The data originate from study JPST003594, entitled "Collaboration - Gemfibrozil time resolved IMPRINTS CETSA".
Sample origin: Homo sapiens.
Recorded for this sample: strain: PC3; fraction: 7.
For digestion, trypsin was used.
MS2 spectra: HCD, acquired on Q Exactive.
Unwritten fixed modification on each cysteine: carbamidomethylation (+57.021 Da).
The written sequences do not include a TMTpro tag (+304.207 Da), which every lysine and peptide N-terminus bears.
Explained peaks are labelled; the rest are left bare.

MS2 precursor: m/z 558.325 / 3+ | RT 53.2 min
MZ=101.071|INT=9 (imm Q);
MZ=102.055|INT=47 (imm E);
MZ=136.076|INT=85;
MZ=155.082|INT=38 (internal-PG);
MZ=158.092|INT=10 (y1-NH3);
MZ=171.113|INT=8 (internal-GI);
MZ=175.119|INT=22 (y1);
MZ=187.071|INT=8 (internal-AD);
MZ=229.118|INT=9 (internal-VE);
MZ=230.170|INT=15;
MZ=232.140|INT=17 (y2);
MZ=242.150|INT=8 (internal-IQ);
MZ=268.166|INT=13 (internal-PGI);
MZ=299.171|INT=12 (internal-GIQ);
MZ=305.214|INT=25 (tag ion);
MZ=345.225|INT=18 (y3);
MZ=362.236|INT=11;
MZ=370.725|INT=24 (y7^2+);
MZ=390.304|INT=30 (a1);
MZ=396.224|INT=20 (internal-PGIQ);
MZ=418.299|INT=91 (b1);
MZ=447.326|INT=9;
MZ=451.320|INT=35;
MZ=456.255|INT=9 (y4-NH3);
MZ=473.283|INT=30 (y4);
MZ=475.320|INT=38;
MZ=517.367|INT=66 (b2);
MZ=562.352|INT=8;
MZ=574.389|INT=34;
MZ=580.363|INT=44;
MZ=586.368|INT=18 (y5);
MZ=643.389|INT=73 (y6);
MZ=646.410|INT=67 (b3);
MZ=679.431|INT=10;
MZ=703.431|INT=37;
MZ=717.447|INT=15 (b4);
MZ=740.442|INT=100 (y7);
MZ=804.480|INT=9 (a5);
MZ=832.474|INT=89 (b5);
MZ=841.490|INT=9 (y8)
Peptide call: IVEADTPGIQIGR - very strong, 99%
Formula: C67[13C]7H126N18[15N]2O23; Monoisotopic mass: 1671.9480 Da; Bond coverage: 12 of 12; Protein match: Medium-chain specific acyl-CoA dehydrogenase, mitochondrial (ACADM, P11310); Protein positions: 223-235; Cleavage: one end was not made by the enzyme; Stretches of unproven order: none